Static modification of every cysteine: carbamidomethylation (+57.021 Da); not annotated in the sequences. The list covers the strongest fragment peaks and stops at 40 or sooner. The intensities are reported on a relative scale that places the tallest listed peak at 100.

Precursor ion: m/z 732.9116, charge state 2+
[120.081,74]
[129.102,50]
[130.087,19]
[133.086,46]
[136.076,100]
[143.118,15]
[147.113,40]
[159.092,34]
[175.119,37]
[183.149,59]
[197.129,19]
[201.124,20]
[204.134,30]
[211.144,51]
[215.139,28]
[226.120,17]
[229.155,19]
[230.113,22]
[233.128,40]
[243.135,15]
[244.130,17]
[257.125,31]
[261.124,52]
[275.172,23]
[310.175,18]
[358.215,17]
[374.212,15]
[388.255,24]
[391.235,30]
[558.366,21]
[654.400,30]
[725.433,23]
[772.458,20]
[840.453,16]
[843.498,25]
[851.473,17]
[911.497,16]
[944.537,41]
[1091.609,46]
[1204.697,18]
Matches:
  YPLFTAVDGILAGK, 0.99
Precursor error: +4.3 ppm | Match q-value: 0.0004 | Protein: Glycerol-3-phosphate dehydrogenase [NAD(+)] (GPD1, A0ABP0CN38) | Order not fixed by the main ion series: Y1-P2, V7-D8, G9-I10
Annotation:
[120.081,74] Imm-F
[129.102,50] y1-H2O
[130.087,19] y1-NH3
[133.086,46] unknown
[136.076,100] Imm-Y
[143.118,15] unknown
[147.113,40] y1
[159.092,34] unknown
[175.119,37] unknown
[183.149,59] internal PL-CO
[197.129,19] unknown
[201.124,20] unknown
[204.134,30] y2
[211.144,51] internal PL
[215.139,28] unknown
[226.120,17] unknown
[229.155,19] unknown
[230.113,22] unknown
[233.128,40] a2
[243.135,15] unknown
[244.130,17] unknown
[257.125,31] unknown
[261.124,52] b2
[275.172,23] y3
[310.175,18] unknown
[358.215,17] internal PLF
[374.212,15] b3
[388.255,24] y4
[391.235,30] unknown
[558.366,21] y6
[654.400,30] unknown
[725.433,23] unknown
[772.458,20] y8
[840.453,16] unknown
[843.498,25] y9
[851.473,17] unknown
[911.497,16] unknown
[944.537,41] y10
[1091.609,46] y11
[1204.697,18] y12

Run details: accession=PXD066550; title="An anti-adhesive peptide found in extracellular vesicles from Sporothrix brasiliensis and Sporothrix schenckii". The sample derives from Sporothrix sp. The proteins were cleaved with trypsin. MS instrument: Orbitrap Exploris 480 | fragmentation: HCD.